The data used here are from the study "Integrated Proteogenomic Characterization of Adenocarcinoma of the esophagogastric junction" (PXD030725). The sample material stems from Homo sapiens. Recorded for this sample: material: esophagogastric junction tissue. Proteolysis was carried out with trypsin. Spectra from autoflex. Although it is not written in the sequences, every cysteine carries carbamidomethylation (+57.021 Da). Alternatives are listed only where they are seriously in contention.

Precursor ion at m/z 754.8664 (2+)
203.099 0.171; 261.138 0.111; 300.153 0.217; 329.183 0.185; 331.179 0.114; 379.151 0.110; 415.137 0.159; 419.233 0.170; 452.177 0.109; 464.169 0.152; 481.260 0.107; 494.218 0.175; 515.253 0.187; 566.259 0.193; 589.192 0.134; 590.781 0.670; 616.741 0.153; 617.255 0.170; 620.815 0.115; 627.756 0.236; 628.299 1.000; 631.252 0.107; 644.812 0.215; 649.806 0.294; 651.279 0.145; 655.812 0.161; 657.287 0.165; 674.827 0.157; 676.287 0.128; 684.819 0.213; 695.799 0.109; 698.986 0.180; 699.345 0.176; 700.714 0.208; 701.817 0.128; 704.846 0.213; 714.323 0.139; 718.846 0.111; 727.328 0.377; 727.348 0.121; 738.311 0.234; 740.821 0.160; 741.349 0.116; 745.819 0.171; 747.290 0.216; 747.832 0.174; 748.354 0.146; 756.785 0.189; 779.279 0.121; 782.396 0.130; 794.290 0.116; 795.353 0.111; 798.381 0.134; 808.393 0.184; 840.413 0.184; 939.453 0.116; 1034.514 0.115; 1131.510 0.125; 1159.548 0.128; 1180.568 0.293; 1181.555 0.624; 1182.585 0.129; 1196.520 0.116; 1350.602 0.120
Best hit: AKEPQDLPDNPER
Posterior probability: 90%
PTMs: none; Chemical formula: C63H101N19O24; Calculated monoisotopic mass: 1507.7267 Da; Mass error: -5.6 ppm; Explained intensity: 17%; Backbone bonds with an ion: 4 of 12; Source protein: Butyrophilin subfamily 3 member A1 (BTN3A1, O00481); Measured neutral mass: 1507.718 Da
Peak identities:
| m/z | ion |
|---|---|
| 590.781 | y(10)++ |
| 727.328 | y(6) |
| 1180.568 | y(10) |
| 515.253 | y(4) |
| 329.183 | b(3) |
| 840.413 | y(7) |
| 782.396 | b(7) |